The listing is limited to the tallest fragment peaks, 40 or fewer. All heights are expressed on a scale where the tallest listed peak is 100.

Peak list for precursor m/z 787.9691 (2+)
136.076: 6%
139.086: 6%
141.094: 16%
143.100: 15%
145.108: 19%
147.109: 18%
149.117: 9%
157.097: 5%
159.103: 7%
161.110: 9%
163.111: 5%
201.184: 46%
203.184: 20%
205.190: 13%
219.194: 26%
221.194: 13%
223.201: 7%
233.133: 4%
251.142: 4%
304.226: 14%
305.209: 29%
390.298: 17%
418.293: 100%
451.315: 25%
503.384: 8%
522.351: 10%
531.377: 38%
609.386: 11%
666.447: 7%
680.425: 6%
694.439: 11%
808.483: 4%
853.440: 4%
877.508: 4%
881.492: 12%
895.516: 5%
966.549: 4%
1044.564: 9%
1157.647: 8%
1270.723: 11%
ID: (itraq8)-ILYGGSASAK(itraq8) [99%]
Elemental formula: C57[13C]14H119N17[15N]2O20; Calculated monoisotopic mass: 1573.9289 Da; Intensity explained: 54%; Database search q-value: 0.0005; From protein: Triosephosphate isomerase/glyceraldehyde-3-phosphate dehydrogenase (TPI-GapC3, Q9LE93); Protein's organism: Phaeodactylum tricornutum; Order taken from the database: none
Explained peaks: b1 at 418.293, b2 at 531.377, tag ion at 305.209, y1 at 451.315, a1 at 390.298, y7 at 881.492, b3 at 694.439, y3 at 609.386, y2 at 522.351, y8 at 1044.564, y9 at 1157.647, a2 at 503.384, a3 at 666.447, imm Y at 136.076, y4 at 680.425, b6 at 895.516, b5 at 808.483, b7 at 966.549, b6-H2O at 877.508

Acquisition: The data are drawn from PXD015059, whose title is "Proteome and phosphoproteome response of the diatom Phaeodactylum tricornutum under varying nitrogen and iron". Organism of origin: Phaeodactylum tricornutum. Conditions of this sample: material: cells. Proteins were digested with trypsin. Tandem mass spectra were obtained on LTQ Orbitrap Velos.